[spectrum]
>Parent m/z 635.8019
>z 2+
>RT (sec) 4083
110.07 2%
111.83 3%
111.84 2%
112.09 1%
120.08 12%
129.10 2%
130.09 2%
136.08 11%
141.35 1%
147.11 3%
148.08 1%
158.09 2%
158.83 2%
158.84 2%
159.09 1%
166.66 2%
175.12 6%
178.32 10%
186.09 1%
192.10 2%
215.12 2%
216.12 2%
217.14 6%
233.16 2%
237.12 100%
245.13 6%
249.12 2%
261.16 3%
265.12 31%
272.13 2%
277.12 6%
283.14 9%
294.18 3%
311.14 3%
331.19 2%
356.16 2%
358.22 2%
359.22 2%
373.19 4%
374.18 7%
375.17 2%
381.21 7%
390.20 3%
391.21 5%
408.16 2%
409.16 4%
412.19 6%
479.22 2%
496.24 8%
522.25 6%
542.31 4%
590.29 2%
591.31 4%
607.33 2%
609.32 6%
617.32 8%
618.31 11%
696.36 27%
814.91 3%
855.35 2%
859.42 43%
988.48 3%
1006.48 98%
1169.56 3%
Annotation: 147.11: y1+ +K | 294.18: y2+ +F | 381.21: y3+ +S | 496.24: y4+ +D | 609.32: y5+ +L | 696.36: y6+ +S | 859.42: y7+ +Y | 1006.48: y8+ +F | 1169.56: y9+ +Y | 265.12: b2+ +TY | 412.19: b3+ +F | 129.10: y1-H2O+ | 130.09: y1-NH3+ | 591.31: y5-H2O+ | 988.48: y8-H2O+ | 237.12: a2+ | 283.14: int. YF-CO | 311.14: int. YF | 120.08: Imm-F | 136.08: Imm-Y
Peptide call: TYFYSLDSFK - 99%
Mods: none; Precursor error: -2.0 ppm; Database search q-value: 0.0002; Measured neutral mass: 1269.589 Da; Order taken from the database: none

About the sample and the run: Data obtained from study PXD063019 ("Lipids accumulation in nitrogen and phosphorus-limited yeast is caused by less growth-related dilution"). Species in the dataset: Yarrowia lipolytica and Rhodotorula toruloides. Sample conditions: strain: IFO0880; material: cells; method: label-free data-dependent acquisition, Orbitrap Fusion Lumos. Proteolysis: trypsin. Dissociation method: HCD.